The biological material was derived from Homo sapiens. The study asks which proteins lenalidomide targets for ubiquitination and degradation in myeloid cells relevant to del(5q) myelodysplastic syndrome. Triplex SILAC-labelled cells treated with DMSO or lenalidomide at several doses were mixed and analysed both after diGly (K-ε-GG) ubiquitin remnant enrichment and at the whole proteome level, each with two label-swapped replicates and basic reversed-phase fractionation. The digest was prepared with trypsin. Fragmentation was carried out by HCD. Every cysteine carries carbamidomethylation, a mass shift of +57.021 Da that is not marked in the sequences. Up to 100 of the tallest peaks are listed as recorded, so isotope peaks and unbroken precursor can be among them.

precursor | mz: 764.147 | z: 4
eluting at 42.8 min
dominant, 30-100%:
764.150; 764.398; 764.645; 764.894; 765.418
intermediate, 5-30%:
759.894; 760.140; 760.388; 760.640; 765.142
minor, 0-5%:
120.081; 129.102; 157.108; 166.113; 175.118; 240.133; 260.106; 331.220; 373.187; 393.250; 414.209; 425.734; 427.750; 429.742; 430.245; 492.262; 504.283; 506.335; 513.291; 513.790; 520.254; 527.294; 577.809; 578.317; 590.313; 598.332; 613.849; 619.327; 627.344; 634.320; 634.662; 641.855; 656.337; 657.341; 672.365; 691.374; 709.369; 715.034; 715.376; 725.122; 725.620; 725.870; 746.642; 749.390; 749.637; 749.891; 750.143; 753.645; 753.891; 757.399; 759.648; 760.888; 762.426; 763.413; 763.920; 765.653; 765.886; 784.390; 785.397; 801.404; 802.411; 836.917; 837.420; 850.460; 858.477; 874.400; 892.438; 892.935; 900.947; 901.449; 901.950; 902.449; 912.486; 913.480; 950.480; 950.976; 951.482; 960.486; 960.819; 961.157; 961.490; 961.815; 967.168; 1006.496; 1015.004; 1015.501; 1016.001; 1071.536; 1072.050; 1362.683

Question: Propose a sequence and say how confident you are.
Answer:
1. RQEIEQKLEVQAEEERKQVENERR: 99%

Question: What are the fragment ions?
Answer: 764.398: precursor 4+ M+1, 764.645: precursor 4+ M+2, 764.894: precursor 4+ M+3, 764.150: precursor 4+, 760.140: precursor-NH3 4+ M+1, 759.894: precursor-NH3 4+, 760.388: precursor-NH3 4+ M+2, 760.640: precursor-NH3 4+ M+3, 175.118: y1, 784.390: b6, 1015.501: y16 2+ M+1, 960.819: b23 3+ M+1, 1015.004: y16 2+, 900.947: y14 2+, 961.157: b23 3+ M+2, 656.337: b5, 950.480: y15 2+, 577.809: b9 2+, 950.976: y15 2+ M+1, 785.397: b6 M+1, 961.490: b23 3+ M+3, 901.449: y14 2+ M+1, 801.404: y12 2+, 912.486: b7, 892.438: y14-NH3 2+, 513.291: b8 2+, 892.935: y14-NH3 2+ M+1, 836.917: y13 2+, 837.420: y13 2+ M+1, 1016.001: y16 2+ M+2, 166.113: y2 2+, 527.294: b4, 759.648: precursor-H2O 4+, 1006.496: y16-NH3 2+, 504.283: b8-H2O 2+, 960.486: b23 3+, 951.482: y15 2+ M+2, 1071.536: y17 2+, 157.108: y1-H2O, 513.790: b8 2+ M+1, 901.950: y14 2+ M+2, 757.399: y18 3+, 657.341: b5 M+1, 627.344: b10 2+, 414.209: b3, 691.374: b11 2+, 672.365: y10 2+, 725.122: y23 4+, 331.220: y2, 902.449: y14 2+ M+3